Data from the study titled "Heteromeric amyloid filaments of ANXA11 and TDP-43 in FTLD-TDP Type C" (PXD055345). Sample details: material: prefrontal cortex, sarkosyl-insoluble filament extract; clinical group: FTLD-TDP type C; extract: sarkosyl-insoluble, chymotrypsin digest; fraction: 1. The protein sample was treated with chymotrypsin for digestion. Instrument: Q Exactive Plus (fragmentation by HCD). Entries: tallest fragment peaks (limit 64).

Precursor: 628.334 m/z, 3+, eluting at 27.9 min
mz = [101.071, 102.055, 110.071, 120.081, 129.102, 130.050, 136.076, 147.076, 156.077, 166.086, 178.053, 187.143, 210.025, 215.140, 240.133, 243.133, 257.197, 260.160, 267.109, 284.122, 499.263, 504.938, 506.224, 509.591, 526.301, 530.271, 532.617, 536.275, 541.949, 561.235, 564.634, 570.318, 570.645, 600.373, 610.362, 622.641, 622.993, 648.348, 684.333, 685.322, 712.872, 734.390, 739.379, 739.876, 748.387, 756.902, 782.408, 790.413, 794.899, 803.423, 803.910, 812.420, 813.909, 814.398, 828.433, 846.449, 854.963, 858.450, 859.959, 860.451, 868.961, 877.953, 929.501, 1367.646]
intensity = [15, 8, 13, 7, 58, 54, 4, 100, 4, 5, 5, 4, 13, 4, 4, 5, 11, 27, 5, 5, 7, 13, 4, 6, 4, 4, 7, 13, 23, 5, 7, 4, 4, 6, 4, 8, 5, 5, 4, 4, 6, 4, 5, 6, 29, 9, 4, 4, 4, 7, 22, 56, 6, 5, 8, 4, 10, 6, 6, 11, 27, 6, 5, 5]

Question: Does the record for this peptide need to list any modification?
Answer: None.

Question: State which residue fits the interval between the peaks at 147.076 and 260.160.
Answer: The spacing comes out at 113.084. That corresponds to leucine or isoleucine (L/I), residue mass 113.084.

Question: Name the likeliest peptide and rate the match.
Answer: KKTLEEEAKTHEAQIQ
Confidence: firm, 99%
Other contenders: none in contention

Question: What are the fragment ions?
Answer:
147.076  y1
260.160  y2
813.909  y14(2+)
877.953  y15(2+)
257.197  b2
129.102  b2(2+)
600.373  b5
858.450  b7
929.501  b8
648.348  b11(2+)
712.872  b12(2+)
748.387  b13(2+)
812.420  b14(2+)
868.961  b15(2+)
130.050  y1-NH3
243.133  y2-NH3
739.379  b13-H2O(2+)
739.876  b13-NH3(2+)
803.423  b14-H2O(2+)
803.910  b14-NH3(2+)
859.959  b15-H2O(2+)
860.451  b15-NH3(2+)
187.143  int TL-CO
215.140  int TL
267.109  int HE
101.071  imm. Q
102.055  imm. E
110.071  imm. H

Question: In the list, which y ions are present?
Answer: y1, y2, y14 and y15.

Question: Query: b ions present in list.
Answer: b2, b5, b7, b8, b11, b12, b13, b14 and b15.

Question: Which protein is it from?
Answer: Myosin-9 (MYH9, P35579), residues 1173 to 1188.